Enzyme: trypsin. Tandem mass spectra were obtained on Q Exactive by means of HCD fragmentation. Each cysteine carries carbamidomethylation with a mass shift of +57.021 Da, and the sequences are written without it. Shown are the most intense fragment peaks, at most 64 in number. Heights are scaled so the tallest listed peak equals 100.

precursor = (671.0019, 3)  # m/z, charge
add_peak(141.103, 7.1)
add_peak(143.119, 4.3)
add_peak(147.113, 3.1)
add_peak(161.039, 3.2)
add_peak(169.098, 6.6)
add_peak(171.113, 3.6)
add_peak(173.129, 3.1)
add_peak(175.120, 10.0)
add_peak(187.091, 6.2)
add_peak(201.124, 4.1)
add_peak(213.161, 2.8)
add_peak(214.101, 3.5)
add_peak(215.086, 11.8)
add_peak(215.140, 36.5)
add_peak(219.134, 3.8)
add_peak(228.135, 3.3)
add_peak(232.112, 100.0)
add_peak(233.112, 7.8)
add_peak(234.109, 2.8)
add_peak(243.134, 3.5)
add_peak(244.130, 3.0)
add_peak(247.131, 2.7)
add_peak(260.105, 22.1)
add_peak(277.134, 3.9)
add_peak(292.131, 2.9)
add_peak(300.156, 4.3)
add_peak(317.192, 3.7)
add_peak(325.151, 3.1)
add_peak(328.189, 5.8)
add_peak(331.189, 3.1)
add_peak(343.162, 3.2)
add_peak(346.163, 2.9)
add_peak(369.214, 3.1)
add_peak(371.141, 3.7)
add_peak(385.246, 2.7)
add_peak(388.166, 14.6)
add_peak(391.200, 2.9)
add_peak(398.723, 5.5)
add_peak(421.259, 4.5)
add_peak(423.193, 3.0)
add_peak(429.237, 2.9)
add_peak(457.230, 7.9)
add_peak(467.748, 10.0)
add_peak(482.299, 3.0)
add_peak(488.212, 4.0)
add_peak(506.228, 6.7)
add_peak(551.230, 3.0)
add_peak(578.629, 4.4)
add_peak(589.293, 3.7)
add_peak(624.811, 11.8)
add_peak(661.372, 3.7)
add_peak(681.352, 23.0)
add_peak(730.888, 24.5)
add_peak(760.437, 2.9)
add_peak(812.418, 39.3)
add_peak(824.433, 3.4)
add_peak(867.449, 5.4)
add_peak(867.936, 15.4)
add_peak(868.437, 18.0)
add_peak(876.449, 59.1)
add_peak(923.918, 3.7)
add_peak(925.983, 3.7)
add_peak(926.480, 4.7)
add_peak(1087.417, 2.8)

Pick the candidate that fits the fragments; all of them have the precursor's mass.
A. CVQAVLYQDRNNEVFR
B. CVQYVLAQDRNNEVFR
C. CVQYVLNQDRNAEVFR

Option B, CVQYVLAQDRNNEVFR.

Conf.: very high, 99%
Matched peaks: 175.120 -> y1, 213.161 -> int VL, 228.135 -> int VQ, 232.112 -> a2, 260.105 -> b2, 292.131 -> int QY, 325.151 -> int NEV-H2O, 343.162 -> int NEV, 371.141 -> b3-NH3, 388.166 -> b3, 391.200 -> int VQY, 421.259 -> y3, 467.748 -> y7^2+, 551.230 -> b4, 589.293 -> y9^2+, 624.811 -> y10^2+, 681.352 -> y11^2+, 730.888 -> y12^2+, 812.418 -> y13^2+, 867.449 -> y14-H2O^2+, 867.936 -> y14-NH3^2+, 868.437 -> y14-NH3^2+ iso1, 876.449 -> y14^2+, 925.983 -> y15^2+, 926.480 -> y15^2+ iso1